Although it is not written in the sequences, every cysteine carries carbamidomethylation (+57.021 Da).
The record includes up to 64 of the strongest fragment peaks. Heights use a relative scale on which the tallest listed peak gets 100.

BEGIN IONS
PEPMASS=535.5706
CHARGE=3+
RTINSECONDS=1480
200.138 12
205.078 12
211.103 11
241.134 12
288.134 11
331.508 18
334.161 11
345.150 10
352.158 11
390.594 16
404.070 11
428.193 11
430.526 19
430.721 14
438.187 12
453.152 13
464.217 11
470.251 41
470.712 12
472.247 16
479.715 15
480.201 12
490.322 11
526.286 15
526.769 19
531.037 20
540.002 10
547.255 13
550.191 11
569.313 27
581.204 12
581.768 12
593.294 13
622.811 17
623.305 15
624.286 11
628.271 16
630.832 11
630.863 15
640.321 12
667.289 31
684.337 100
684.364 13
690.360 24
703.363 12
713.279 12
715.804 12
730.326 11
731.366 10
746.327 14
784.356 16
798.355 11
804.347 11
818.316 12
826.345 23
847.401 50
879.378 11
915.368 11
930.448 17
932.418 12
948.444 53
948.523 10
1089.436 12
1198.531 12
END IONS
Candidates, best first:
1. MSSTSYTYDVHTGR - 99%
Mods: none | Formula: C67H101N19O25S | Theoretical neutral mass: 1603.6937 Da | Precursor neutral mass: 1603.690 Da | Order taken from the database: M1-T4, S5-Y6, H11-G13
Assigned peaks:
mz,ion
684.337,y6
948.444,y8
847.401,y7
470.251,y4
569.313,y5
930.448,y8-H2O
547.255,y9-H2O++
715.804,b13++
1198.531,y10
334.161,y6-NH3++
352.158,int(DVH)

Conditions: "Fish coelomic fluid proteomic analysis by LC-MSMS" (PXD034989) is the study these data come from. Proteolysis was carried out with trypsin. MS instrument: timsTOF Pro.